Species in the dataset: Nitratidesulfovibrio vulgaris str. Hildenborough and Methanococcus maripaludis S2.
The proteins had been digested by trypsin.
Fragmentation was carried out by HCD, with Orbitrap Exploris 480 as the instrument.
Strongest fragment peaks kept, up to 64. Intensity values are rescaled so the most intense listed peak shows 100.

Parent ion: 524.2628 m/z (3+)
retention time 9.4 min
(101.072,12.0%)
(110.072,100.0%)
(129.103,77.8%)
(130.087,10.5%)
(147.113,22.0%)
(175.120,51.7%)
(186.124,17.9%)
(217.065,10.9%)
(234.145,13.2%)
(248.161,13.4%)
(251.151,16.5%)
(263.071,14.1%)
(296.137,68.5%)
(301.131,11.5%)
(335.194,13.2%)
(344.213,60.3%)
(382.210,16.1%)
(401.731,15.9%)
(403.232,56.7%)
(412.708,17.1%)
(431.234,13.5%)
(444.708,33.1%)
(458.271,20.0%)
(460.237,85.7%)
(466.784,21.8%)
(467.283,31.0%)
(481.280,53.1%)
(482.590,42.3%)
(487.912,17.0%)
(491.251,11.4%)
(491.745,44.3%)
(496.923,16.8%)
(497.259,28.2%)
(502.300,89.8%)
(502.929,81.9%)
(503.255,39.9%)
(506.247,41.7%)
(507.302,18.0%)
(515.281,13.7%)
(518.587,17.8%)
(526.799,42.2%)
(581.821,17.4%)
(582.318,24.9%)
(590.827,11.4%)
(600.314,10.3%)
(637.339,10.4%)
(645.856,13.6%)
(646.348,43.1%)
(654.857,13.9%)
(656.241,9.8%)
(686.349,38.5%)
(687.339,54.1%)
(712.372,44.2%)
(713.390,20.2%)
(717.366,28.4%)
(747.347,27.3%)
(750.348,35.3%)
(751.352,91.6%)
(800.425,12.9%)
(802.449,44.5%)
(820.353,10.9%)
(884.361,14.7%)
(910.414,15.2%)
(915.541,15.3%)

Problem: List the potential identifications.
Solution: {"M[Oxidation]DQQHLDGKVVER": "high, 99%"}

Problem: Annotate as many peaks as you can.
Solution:
175.120  y1
403.232  y3
502.300  y4
344.213  y6^2
802.449  y7
401.731  y7^2
915.541  y8
458.271  y8^2
526.799  y9^2
590.827  y10^2
654.857  y11^2
712.372  y12^2
263.071  b2
656.241  b5
884.361  b7
581.821  y10-18^2
582.318  y10-17^2
645.856  y11-18^2
646.348  y11-17^2
502.929  parent-64^3
518.587  parent-17^3
101.072  Imm-Q
110.072  Imm-H

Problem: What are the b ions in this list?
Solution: b2, b5 and b7.

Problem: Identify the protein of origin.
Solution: L-glutamate gamma-semialdehyde dehydrogenase (putA, Q725V6, Nitratidesulfovibrio vulgaris), residues 1 to 13.

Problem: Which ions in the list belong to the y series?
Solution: y1, y3, y4, y6, y7, y8, y9, y10, y11 and y12.

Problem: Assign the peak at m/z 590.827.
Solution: m/z 590.827 is labelled y10^2, which refers to the last 10 residues (QHLDGKVVER), charge 2+.